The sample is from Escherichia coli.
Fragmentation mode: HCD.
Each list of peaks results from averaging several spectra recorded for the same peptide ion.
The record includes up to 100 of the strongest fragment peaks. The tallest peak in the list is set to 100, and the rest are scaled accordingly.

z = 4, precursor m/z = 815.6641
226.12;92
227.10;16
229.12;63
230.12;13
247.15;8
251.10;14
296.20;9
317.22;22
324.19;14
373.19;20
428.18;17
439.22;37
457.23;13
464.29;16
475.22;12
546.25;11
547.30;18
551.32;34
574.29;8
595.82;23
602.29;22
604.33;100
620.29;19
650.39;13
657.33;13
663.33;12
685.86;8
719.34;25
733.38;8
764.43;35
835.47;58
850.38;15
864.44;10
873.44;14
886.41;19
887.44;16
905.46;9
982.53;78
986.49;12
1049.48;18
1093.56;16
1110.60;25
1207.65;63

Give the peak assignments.
mz,ion
226.12,int(PQ)
229.12,b_2+
230.12,b_2+ isotope
247.15,int(FV)
317.22,y_3+
324.19,b_3-H2O+
373.19,int(PQF)
428.18,int(PDSGA)
439.22,b_4-H2O+
457.23,b_4+
464.29,y_4+
551.32,y_5+
595.82,y_11-NH3++
602.29,b_5-H2O+
604.33,y_11++
620.29,b_5+
650.39,y_6+
657.33,int(PQFANV)
685.86,y_12++
733.38,b_6+
764.43,y_7+
835.47,y_8+
887.44,b_8-H2O+
905.46,b_8+
982.53,y_9+
1093.56,y_10-NH3+
1110.60,y_10+
1207.65,y_11+

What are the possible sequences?
EVIDYLTAVAQMKPDSGAYPQFANVSFVAK
Reliability: 99%

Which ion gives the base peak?
The peak at m/z 604.33 is assigned to y_11++, which represents the last 11 residues (PQFANVSFVAK), charge 2+.